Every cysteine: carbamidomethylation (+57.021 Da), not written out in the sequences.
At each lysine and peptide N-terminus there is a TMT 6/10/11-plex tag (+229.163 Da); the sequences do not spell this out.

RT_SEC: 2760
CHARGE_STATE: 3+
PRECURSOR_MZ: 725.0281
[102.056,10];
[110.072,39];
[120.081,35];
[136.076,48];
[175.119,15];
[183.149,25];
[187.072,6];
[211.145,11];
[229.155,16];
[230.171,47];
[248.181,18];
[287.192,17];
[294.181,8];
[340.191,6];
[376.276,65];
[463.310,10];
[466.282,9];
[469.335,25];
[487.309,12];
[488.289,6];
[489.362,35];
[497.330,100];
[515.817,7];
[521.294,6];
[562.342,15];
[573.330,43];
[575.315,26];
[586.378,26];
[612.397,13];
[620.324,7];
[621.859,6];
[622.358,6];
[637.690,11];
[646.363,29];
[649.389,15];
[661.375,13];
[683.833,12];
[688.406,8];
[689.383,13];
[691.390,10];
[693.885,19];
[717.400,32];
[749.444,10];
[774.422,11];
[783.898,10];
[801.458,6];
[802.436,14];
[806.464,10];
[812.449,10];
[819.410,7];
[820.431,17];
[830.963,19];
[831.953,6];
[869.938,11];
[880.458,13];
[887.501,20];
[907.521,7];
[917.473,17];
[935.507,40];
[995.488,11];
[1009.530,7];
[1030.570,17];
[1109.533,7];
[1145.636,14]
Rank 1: TSIDAYDNFDNISLAQ[Deamidated]R (good)
Mods: deamidation on Q16
Calculated monoisotopic mass: 2172.0538 Da
Matched intensity: 27%
Backbone bonds with an ion: 11 of 16
Protein's organism: Rattus norvegicus
Observed mass: 2172.062 Da
Order taken from the database: T1-D4, L14-Q16
Labelled peaks: imm. F 120.08, imm. Y 136.08, y1 175.12, tag ion 230.17, y4 488.29, y5 575.32, b4 646.36, y6 688.41, b5 717.40, y7 802.44, b6 880.46, y8 917.47, b7 995.49, b8 1109.53

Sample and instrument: The sample comes from Rattus norvegicus. Sample conditions: material: adenohypophysis; multiplexed conditions: negative control and GnRH (gonadorelin) treated. For digestion, trypsin was used. Note that the data were acquired on Q Exactive HF with HCD fragmentation.